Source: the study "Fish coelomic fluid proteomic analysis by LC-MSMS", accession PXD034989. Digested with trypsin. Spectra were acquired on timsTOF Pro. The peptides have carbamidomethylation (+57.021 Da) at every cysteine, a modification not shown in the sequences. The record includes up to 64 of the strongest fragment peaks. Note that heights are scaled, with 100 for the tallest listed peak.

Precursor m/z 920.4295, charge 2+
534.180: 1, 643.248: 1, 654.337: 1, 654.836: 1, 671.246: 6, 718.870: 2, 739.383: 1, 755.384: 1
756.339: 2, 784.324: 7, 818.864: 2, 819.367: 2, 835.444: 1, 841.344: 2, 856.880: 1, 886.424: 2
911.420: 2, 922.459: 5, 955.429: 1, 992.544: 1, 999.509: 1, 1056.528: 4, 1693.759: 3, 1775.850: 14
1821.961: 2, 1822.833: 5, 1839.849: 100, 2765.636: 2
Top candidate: SADMEHLGIMGPM(ox)IHGK [medium, 65%]; or SADMEHLGIM(ox)GPMIHGK [very low, 35%]
Neutral mass: 1838.844 Da
Peaks accounted for, assuming the first: 755.384 y7; 886.424 y8; 999.509 y9; 1056.528 y10; 534.180 b5; 671.246 b6; 784.324 b7; 841.344 b8; 818.864 b15^2; 1693.759 b16; 643.248 a6; 911.420 precursor-18^2; 1839.849 precursor; 819.367 b15^2+i